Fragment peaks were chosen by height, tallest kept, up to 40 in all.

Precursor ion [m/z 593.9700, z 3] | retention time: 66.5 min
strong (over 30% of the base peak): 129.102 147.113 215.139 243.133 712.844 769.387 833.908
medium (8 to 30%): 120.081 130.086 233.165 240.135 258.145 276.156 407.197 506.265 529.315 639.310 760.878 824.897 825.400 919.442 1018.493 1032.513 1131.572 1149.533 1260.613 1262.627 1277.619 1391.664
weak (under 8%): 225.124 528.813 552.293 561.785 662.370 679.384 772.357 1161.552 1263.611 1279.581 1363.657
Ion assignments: 147.113 y1, 276.156 y2, 407.197 y3, 506.265 y4, 1277.619 y10, 639.310 y10++, 712.844 y11++, 769.387 y12++, 833.908 y13++, 243.133 b2, 129.102 y1-H2O, 130.086 y1-NH3, 258.145 y2-H2O, 760.878 y12-NH3++, 824.897 y13-H2O++, 825.400 y13-NH3++, 225.124 b2-H2O, 215.139 a2, 120.081 F immonium
Plausible peptides:
1. IELFTQERQEVMEK [99%]
Mods: none
Formula: C77H126N20O26S
Mass error: +0.5 ppm
Explained intensity: 76%
Measured neutral mass: 1778.888 Da

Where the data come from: The sample was taken from Trichoplusia ni. Conditions of this sample: strain: High Five cells; material: purified recombinant human UBR4/KCMF1/CALM1 complex with copurified insect proteins; extract: HisTrap affinity and size-exclusion purification. The digest was prepared with trypsin. Mass spectrometer: Orbitrap Exploris 480. Fragmentation method: HCD.